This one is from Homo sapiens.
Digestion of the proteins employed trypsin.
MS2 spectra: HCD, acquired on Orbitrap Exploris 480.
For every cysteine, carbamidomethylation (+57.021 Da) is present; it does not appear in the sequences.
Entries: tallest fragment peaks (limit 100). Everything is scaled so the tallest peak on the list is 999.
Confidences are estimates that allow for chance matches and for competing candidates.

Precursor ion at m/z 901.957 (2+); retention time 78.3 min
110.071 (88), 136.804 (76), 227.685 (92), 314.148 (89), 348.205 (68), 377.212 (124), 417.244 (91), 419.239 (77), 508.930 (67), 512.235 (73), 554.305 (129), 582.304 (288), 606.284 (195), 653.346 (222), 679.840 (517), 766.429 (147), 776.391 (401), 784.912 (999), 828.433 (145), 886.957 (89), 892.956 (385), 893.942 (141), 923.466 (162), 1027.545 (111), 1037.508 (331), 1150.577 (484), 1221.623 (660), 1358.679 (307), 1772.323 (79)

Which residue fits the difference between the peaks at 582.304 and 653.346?
The two peaks differ by 71.042; this matches alanine (A), residue mass 71.037.

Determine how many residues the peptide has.
It contains 17 residues.

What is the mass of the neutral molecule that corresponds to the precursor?
By the relation M = (m/z − 1.00728) × 2, M is 1801.899 Da.

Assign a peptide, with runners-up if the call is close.
FSPLHALNFGIGGDTTR
ID confidence: almost certain

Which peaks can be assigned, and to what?
110.071  imm(H)
314.148  b3-H2O
348.205  int(PLH)
377.212  y3
419.239  int(PLHA)
554.305  a5
582.304  b5
606.284  y6
653.346  b6
679.840  y13 2+
766.429  b7
776.391  y8
784.912  y15 2+
828.433  y16 2+
892.956  p-H2O 2+
923.466  y9
1027.545  b9
1037.508  y10
1150.577  y11
1221.623  y12
1358.679  y13

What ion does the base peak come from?
For m/z 784.912, the assignment is y15 2+: the last 15 residues (PLHALNFGIGGDTTR), charge 2+.